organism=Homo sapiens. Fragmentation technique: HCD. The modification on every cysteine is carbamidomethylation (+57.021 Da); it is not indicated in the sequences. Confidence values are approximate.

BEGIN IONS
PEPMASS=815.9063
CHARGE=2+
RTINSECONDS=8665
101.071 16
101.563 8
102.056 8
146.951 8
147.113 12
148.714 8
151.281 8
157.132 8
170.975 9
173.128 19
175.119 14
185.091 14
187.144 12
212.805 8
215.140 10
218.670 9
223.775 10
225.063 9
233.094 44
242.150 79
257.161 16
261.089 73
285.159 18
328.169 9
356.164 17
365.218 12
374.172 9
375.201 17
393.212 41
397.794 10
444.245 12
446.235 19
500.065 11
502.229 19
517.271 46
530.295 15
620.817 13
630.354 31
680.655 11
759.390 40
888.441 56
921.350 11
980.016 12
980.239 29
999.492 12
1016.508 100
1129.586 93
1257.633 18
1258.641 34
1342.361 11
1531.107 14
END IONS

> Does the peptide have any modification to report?
Nope.

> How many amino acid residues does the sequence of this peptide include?
A total of 14 residues.

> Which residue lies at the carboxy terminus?
R, that is, arginine.

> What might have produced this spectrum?
1) EMIQLQEELAAAER, probability 99%

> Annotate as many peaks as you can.
y9 = 1016.508, y10 = 1129.586, IQ internal = 242.150, b2 = 261.089, y8 = 888.441, y5 = 517.271, a2 = 233.094, y7 = 759.390, y6 = 630.354, y4 = 446.235, b4 = 502.229, y11 = 1257.633, b3-H2O = 356.164, y3 = 375.201, Imm-Q = 101.071, y1 = 175.119, y11-NH3^2 = 620.817, y9-NH3 = 999.492, b3 = 374.172, a1 = 102.056

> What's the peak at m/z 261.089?
The peak at m/z 261.089 comes from b2, that is, the first 2 residues (EM), charge 1+.

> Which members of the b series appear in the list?
b2, b3 and b4.